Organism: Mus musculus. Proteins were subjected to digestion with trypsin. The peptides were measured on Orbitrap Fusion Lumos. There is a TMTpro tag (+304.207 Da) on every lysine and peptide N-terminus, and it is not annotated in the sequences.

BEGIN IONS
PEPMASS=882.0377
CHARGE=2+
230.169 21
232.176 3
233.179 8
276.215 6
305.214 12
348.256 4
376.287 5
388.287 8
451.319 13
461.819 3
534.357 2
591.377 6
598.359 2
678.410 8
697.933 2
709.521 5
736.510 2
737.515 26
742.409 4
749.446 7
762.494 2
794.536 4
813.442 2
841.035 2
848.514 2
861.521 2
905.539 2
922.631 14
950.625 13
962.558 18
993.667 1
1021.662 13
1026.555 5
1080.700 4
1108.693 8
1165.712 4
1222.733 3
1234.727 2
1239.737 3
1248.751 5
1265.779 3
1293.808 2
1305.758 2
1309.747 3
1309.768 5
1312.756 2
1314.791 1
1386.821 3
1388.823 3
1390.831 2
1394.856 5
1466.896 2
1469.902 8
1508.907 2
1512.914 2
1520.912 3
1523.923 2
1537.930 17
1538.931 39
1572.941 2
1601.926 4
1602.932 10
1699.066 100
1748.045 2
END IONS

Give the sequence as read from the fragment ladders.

The precursor, m/z 882.0377 with charge state 2+, has neutral mass 1762.061 Da.

y-ion series, C-terminus onward, starting at 19.018 (water plus a proton):
y1 451.319: +432.301 = K(+304.21)
y2 598.359: +147.040 = M(+15.99)
y4 742.409: +144.050 = tentatively G + S, order unknown
y5 813.442: +71.033 = A
y? 1026.555: +213.113 = tentatively G + R, or N + V, order unknown
Between the last y ion and the whole peptide (MH+): 736.51 = K(+304.21) with the terminal +304.21

Starting from a proton (1.007), the b series reads from the N-terminus:
b1 737.515: +736.508 = K(+304.21) with the terminal +304.21
b2 794.536: +57.021 = G
b? 950.625: +156.089 = tentatively R, or G + V, order unknown
b? 1021.662: +71.037 = A
b? 1108.693: +87.031 = S
b? 1165.712: +57.019 = G
b? 1312.756: +147.044 = M(+15.99)
MH+ minus water minus the last b ion: 432.30 = K(+304.21)

The steps fix KG<gap 156.089>ASGM[Oxidation]K, where a mass stands for residues that they leave open.

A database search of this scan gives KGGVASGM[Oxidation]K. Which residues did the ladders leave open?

156.089: GV, 156.090 by calculation
The whole peptide comes to 1762.059 Da, against 1762.061 measured.

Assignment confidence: 99%
Peak assignments: 305.214 tag ion, 451.319 y1, 534.357 y2-CH4SO, 591.377 y3-CH4SO, 598.359 y2, 678.410 y4-CH4SO, 709.521 a1, 737.515 b1, 742.409 y4, 749.446 y5-CH4SO, 794.536 b2, 813.442 y5, 848.514 y6-CH4SO, 905.539 y7-CH4SO, 922.631 a4, 950.625 b4, 962.558 y8-CH4SO, 993.667 a5, 1021.662 b5, 1026.555 y8, 1080.700 a6, 1108.693 b6, 1165.712 b7, 1248.751 b8-CH4SO, 1312.756 b8